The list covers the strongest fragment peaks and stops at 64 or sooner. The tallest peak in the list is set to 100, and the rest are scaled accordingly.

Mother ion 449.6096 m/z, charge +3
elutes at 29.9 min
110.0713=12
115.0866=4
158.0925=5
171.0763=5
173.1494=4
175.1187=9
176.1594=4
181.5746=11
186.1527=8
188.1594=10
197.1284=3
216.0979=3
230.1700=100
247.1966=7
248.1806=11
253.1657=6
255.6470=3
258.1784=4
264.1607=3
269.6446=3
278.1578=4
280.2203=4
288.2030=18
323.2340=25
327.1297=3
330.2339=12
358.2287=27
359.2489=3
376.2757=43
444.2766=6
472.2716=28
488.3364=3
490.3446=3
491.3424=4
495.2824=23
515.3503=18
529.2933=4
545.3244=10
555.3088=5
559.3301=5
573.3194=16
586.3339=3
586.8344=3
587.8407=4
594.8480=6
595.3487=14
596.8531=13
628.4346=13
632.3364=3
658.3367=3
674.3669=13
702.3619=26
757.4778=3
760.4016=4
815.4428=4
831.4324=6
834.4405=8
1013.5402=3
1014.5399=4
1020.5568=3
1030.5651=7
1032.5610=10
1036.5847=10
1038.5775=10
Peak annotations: 230.1700 intact tag, 258.1784 y2-NH3^2, 323.2340 y3^2, 330.2339 a1, 358.2287 b1, 359.2489 y1-NH3, 376.2757 y1, 444.2766 a2, 472.2716 b2, 515.3503 y2-NH3, 545.3244 a3, 555.3088 b3-H2O, 573.3194 b3, 628.4346 y3-NH3, 674.3669 a4, 702.3619 b4, 757.4778 y4-NH3, 815.4428 b5
Best match: [+229.1629]-QNTELRK[+229.1629] (almost certain)
Modified residues: a TMT 6/10/11-plex tag on the N-terminus and a TMT 6/10/11-plex tag on K7 | Formula: C52[13C]8H105N15[15N]2O17 | Error: -1.0 ppm | Intensity explained: 55% | Protein's organism: Mus musculus

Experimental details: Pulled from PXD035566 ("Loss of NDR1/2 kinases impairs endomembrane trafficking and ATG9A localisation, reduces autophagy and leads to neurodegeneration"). The sample derives from Mus musculus. Sample conditions: strain: C57BL/6J background; material: hippocampus; time: postnatal day 20; extract: total proteome (phospho-enrichment flow-through), high-pH reversed-phase fraction; tmt mix: 5 control and 5 Ndr1/2 double knockout hippocampi; fraction: high-pH fraction 4. The enzyme used for digestion was trypsin. The fragmentation method was HCD, and the measurements were made on Orbitrap Eclipse.